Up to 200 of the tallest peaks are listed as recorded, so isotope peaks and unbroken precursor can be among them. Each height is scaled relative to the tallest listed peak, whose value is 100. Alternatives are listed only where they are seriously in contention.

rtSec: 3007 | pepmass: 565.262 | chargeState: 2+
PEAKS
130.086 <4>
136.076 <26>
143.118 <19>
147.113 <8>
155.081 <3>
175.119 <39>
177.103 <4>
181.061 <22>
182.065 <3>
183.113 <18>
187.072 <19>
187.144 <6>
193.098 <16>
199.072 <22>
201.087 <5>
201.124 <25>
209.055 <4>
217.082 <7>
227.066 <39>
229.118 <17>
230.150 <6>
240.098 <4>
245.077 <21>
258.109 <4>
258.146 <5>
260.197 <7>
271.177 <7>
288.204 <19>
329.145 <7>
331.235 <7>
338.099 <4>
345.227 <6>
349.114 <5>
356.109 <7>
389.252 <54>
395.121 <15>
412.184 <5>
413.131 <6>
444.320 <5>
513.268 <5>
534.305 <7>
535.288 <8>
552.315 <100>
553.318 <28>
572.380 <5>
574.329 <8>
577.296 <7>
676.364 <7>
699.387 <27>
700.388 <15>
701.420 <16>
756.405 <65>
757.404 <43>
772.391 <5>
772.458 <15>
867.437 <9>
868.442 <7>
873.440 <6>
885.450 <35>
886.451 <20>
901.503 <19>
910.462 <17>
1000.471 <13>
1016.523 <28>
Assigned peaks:
175.119 → y1 +R
288.204 → y2 +I
389.252 → y3 +T
552.315 → y4 +Y
699.387 → y5 +F
756.405 → y6 +G
885.450 → y7 +E
1000.471 → y8 +D
245.077 → b2 +ED
271.177 → y2-NH3
534.305 → y4-H2O
535.288 → y4-NH3
867.437 → y7-H2O
227.066 → b2-H2O
356.109 → b3-H2O
413.131 → b4-H2O
217.082 → a2
187.072 → internal EG
136.076 → imm Y
553.318 → y4 13C
700.388 → y5 13C
757.404 → y6 13C
868.442 → y7-H2O 13C
886.451 → y7 13C
Likeliest peptide: EDEGFYTIR
Confidence: confident
Competing matches: none close
Monoisotopic mass: 1128.5088 Da; Explained intensity: 61%; Cleavages seen: 8 of 8; Species: Mus musculus; Measured neutral mass: 1128.509 Da; Residues whose order the peaks leave open: none

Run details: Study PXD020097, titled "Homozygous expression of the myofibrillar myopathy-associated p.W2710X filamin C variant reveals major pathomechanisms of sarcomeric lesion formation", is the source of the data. The sample material stems from Mus musculus. The peptides result from digestion with trypsin. The measurements were made on Q Exactive.